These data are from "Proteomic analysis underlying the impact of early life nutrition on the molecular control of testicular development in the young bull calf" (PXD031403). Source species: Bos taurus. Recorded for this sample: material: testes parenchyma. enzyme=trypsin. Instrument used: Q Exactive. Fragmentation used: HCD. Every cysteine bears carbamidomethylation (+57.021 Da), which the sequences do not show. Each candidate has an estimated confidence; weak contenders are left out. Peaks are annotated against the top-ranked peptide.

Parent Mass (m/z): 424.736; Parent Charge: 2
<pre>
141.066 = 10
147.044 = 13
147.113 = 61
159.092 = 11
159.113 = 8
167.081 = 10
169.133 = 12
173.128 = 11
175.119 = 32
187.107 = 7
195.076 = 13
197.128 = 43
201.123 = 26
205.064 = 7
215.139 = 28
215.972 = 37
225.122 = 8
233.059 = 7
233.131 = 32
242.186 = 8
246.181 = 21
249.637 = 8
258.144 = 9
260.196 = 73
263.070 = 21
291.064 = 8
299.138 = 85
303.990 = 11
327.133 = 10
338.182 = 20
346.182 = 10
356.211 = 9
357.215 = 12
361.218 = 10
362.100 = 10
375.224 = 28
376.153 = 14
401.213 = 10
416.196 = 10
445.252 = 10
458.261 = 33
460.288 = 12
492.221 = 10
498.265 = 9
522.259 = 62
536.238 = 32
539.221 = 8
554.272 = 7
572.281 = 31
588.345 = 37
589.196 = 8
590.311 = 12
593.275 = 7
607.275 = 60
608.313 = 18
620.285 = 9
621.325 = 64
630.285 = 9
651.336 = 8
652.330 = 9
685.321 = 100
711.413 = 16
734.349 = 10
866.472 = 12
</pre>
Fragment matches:
y1	175.119
y3	361.218
y4	460.288
y5	588.345
b2-CH4SO	197.128
a2	233.131
Proposed peptide: M(+15.99)IQVVSR
Conf.: 90%
Source protein: Aldehyde oxidase 1 (AOX1, P48034) | Species: Bos taurus | Measured neutral mass: 847.457 Da | Order not shown by the fragments: M1-I2, V5-S6